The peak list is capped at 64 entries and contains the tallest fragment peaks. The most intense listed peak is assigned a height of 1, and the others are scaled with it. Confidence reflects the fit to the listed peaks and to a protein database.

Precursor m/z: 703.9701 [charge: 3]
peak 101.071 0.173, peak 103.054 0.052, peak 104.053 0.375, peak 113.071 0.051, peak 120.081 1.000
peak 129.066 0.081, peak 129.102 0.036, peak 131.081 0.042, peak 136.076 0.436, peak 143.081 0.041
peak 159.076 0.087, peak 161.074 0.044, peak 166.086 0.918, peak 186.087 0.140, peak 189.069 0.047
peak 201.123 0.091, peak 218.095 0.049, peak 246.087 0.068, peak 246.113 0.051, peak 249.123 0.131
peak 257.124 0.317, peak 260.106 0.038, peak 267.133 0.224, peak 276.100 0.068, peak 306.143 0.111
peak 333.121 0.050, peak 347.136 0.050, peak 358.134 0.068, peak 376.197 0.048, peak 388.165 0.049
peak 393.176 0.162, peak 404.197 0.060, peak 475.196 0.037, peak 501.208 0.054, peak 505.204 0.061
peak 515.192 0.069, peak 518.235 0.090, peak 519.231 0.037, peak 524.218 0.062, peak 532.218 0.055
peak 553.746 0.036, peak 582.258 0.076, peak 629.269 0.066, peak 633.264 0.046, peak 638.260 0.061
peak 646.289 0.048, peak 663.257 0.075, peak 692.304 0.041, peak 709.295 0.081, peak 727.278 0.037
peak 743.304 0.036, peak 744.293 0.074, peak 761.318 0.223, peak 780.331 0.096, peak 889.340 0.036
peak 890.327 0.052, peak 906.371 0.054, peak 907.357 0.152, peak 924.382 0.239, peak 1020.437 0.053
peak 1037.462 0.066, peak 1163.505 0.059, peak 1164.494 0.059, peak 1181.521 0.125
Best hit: AGQFNQDYLSGMAANMSGTF, 0.99
PTMs: none
Elemental formula: C90H132N24O31S2
Monoisotopic mass: 2108.8932 Da
Matched intensity: 87%
Bond coverage: 10 of 19
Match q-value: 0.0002
Residues the ladder does not order: A1-G2, F4-N5, S10-G11, M12-G18
Explained peaks:
peak 101.071 0.173 a_2, peak 103.054 0.052 none, peak 104.053 0.375 immonium M, peak 113.071 0.051 none, peak 120.081 1.000 immonium F
peak 129.066 0.081 b_2, peak 129.102 0.036 none, peak 131.081 0.042 int. GT-CO, peak 136.076 0.436 immonium Y, peak 143.081 0.041 int. AA
peak 159.076 0.087 int. GT, peak 161.074 0.044 int. GM-CO, peak 166.086 0.918 y_1, peak 186.087 0.140 int. GQ, peak 189.069 0.047 int. GM
peak 201.123 0.091 int. LS, peak 218.095 0.049 none, peak 246.087 0.068 none, peak 246.113 0.051 none, peak 249.123 0.131 y_2-H2O
peak 257.124 0.317 b_3, peak 260.106 0.038 int. GMA, peak 267.133 0.224 y_2, peak 276.100 0.068 int. SGM, peak 306.143 0.111 y_3-H2O
peak 333.121 0.050 int. NMS, peak 347.136 0.050 int. SGMA, peak 358.134 0.068 int. NQD, peak 376.197 0.048 none, peak 388.165 0.049 int. MAAN
peak 393.176 0.162 y_4-H2O, peak 404.197 0.060 none, peak 475.196 0.037 none, peak 501.208 0.054 b_5-NH3, peak 505.204 0.061 int. FNQD
peak 515.192 0.069 none, peak 518.235 0.090 b_5, peak 519.231 0.037 none, peak 524.218 0.062 y_5-H2O, peak 532.218 0.055 none
peak 553.746 0.036 none, peak 582.258 0.076 none, peak 629.269 0.066 b_6-NH3, peak 633.264 0.046 none, peak 638.260 0.061 y_6-H2O
peak 646.289 0.048 b_6, peak 663.257 0.075 none, peak 692.304 0.041 none, peak 709.295 0.081 y_7-H2O, peak 727.278 0.037 none
peak 743.304 0.036 b_7-H2O, peak 744.293 0.074 b_7-NH3, peak 761.318 0.223 b_7, peak 780.331 0.096 y_8-H2O, peak 889.340 0.036 none
peak 890.327 0.052 none, peak 906.371 0.054 b_8-H2O, peak 907.357 0.152 b_8-NH3, peak 924.382 0.239 b_8, peak 1020.437 0.053 b_9-NH3
peak 1037.462 0.066 b_9, peak 1163.505 0.059 b_11-H2O, peak 1164.494 0.059 b_11-NH3, peak 1181.521 0.125 b_11

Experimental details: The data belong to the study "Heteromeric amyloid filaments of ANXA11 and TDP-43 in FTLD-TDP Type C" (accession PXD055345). Species sampled: Homo sapiens. Conditions of this sample: material: prefrontal cortex, sarkosyl-insoluble filament extract; clinical group: FTLD-TDP type C; extract: sarkosyl-insoluble, chymotrypsin digest; fraction: 2. The enzyme used for digestion was chymotrypsin. Instrument = Q Exactive Plus; fragmentation = HCD.